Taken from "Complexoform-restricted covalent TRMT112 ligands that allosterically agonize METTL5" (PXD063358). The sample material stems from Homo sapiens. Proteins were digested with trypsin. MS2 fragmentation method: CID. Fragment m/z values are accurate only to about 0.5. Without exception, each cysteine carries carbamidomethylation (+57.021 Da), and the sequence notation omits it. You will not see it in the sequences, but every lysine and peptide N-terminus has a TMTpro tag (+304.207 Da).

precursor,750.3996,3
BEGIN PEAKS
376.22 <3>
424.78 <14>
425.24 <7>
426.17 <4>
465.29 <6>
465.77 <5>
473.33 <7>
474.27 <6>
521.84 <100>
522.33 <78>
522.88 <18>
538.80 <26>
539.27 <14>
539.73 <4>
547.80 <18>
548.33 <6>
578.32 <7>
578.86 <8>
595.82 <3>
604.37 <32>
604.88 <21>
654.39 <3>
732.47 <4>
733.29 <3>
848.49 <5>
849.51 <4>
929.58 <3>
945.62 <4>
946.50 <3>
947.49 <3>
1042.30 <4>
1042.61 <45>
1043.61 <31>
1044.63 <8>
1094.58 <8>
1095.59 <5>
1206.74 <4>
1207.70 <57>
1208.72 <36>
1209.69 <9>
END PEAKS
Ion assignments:
m/z 521.84: y10(2+)
m/z 1207.70: b8
m/z 1042.61: y10
m/z 1208.72: b8+i
m/z 604.37: b8(2+)
m/z 1043.61: y10+i
m/z 547.80: b7(2+)
m/z 539.27: y5-H2O
m/z 424.78: y8(2+)
m/z 1094.58: b7
m/z 578.32: y11(2+)
m/z 473.33: y9(2+)
m/z 848.49: y8
m/z 1095.59: b7+i
m/z 945.62: y9
m/z 376.22: y7(2+)
m/z 946.50: y9+i
m/z 654.39: y6
Best match: SAPWNSFLPPPPPMPGPR
Posterior probability: 99%
Modifications: only the fixed ones
Molecular formula: C100[13C]7H158N24[15N]2O25S
Monoisotopic mass: 2248.1788 Da
Share of listed intensity explained: 63%
Bonds covered: 6 of 17
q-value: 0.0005
Protein match: Survival motor neuron protein (SMN1, Q16637)
Precursor neutral mass: 2248.177 Da
Residues whose order the peaks leave open: S1-F7, P13-R18